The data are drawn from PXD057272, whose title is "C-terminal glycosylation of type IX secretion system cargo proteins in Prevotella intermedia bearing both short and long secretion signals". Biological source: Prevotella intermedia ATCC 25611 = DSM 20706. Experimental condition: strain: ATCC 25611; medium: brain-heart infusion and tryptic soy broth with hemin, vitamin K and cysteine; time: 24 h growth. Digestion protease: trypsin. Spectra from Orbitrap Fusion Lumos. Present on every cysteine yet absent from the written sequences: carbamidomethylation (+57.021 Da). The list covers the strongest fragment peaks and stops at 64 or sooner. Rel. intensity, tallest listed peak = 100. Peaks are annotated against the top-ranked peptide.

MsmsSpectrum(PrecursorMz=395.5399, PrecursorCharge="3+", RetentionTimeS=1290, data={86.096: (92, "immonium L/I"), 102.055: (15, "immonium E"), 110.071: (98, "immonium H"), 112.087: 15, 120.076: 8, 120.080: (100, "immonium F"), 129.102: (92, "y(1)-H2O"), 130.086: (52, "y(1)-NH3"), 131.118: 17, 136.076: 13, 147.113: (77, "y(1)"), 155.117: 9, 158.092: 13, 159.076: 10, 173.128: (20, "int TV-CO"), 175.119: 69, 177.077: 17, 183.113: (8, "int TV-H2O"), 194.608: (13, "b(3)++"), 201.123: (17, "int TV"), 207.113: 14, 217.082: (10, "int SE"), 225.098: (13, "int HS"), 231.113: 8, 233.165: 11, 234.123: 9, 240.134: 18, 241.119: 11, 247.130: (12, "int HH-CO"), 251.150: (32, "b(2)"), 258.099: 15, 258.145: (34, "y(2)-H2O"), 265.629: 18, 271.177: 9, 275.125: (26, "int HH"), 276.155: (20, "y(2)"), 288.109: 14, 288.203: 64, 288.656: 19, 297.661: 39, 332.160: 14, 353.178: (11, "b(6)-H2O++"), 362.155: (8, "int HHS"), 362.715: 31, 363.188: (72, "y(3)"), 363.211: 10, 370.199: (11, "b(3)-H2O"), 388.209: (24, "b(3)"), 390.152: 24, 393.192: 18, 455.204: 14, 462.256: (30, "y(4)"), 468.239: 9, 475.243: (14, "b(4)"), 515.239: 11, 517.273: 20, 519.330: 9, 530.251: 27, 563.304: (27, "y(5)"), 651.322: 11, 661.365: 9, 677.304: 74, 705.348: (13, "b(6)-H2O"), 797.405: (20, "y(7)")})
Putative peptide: LHHSFTVSEK - very strong, 99%
Mods: none | Molecular formula: C53H81N15O16 | Theoretical neutral mass: 1183.5986 Da | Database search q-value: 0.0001